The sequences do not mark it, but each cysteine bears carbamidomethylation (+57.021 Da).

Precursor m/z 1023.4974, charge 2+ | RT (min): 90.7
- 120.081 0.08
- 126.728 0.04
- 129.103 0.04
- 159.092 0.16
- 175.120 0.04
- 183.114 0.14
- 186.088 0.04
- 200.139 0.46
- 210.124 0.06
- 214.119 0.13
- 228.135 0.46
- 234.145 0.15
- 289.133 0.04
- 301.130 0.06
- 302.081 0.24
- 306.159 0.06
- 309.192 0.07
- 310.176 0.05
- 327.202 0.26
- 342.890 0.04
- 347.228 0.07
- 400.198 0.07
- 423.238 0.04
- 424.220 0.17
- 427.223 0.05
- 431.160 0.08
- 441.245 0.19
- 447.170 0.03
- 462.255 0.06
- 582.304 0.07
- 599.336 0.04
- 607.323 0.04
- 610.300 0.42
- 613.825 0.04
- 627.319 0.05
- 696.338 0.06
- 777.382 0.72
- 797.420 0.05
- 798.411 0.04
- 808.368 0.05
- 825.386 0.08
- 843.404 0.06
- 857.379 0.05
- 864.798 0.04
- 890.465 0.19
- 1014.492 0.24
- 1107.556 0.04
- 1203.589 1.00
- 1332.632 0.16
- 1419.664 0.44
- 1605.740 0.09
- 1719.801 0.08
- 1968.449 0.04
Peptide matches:
1. QVVNWSEPSELPSMDISK, secure, 99%
Chemical formula: C89H140N22O31S; Theoretical neutral mass: 2044.9776 Da; Matched intensity: 83%; Cleavages seen: 11 of 17; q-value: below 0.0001; Protein's organism: Liquorilactobacillus hordei
Ion assignments:
* 1203.589 = y11
* 777.382 = y7
* 228.135 = b2
* 200.139 = a2
* 1419.664 = y13
* 610.300 = b5-NH3
* 327.202 = b3
* 1014.492 = p-H2O(2+)
* 890.465 = y8
* 441.245 = b4
* 424.220 = b4-NH3
* 1332.632 = y12
* 159.092 = Imm-W
* 234.145 = y2
* 214.119 = internal-VN
* 1605.740 = y14
* 825.386 = b7-H2O
* 1719.801 = y15
* 431.160 = internal-PSMD
* 400.198 = internal-VNW
* 347.228 = y3
* 309.192 = b3-H2O
* 301.130 = internal-NW
* 462.255 = y4
* 210.124 = b2-H2O
* 696.338 = b6-H2O
* 843.404 = b7
* 310.176 = b3-NH3
* 627.319 = b5
* 423.238 = b4-H2O
* 129.103 = y1-H2O

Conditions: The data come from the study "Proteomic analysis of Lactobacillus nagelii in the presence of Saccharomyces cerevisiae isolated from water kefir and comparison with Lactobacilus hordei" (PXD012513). Cultures TCA-precipitated, acetone washed, urea lysis with glass-bead disruption, DTT reduction, chloroacetamide alkylation, trypsin digestion, C18 desalting; nanoLC C18 120 min gradient on Q Exactive HF, data-dependent HCD, label-free. Experimental condition: organism: Liquorilactobacillus hordei; strain: TMW 1.1822; material: whole culture cells; treatment: none (single culture); time: 10 hour; medium: water kefir medium. Cleavage enzyme: trypsin. Spectra were recorded on Q Exactive HF using HCD fragmentation.